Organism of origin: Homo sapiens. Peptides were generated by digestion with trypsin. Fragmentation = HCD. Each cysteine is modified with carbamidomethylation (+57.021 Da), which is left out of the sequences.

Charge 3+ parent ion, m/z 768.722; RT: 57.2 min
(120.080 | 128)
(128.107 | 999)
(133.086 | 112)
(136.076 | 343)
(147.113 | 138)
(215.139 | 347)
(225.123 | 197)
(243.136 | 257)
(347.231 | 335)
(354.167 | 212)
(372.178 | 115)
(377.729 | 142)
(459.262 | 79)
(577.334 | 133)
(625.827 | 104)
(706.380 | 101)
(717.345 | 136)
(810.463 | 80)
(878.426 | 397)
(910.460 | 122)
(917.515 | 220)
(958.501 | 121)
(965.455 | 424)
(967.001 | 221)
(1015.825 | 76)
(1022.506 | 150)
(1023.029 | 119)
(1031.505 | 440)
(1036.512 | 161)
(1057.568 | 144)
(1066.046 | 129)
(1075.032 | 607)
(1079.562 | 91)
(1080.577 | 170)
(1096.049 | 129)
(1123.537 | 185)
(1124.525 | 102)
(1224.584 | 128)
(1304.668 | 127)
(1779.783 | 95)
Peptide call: [Acetyl]-LSELLRYYTSASGDEMVSLK [near certain, 99%]
Modifications: acetylation on the N-terminus
Matched intensity: 82%
Protein match: Heat shock protein HSP 90-alpha (HSP90AA1, P07900)
Organism: Homo sapiens
Order not fixed by the main ion series: L5-R6, G13-D14, M16-V17, S18-L19
Fragment matches:
| m/z | ion |
|---|---|
| 128.11 | a1 |
| 1075.03 | y19 2+ |
| 1031.51 | y18 2+ |
| 965.46 | y9 |
| 878.43 | y8 |
| 215.14 | a2 |
| 136.08 | imm. Y |
| 347.23 | y3 |
| 243.14 | b2 |
| 967.00 | y17 2+ |
| 917.52 | b7 |
| 354.17 | b3-H2O |
| 225.12 | b2-H2O |
| 1123.54 | y11 |
| 1080.58 | b8 |
| 1036.51 | y10 |
| 1022.51 | y18-H2O 2+ |
| 377.73 | b6 2+ |
| 147.11 | y1 |
| 577.33 | y5 |
| 1066.05 | y19-H2O 2+ |
| 1224.58 | y12 |
| 910.46 | y16 2+ |
| 372.18 | b3 |
| 625.83 | b10-H2O 2+ |
| 706.38 | y6 |
| 459.26 | b7 2+ |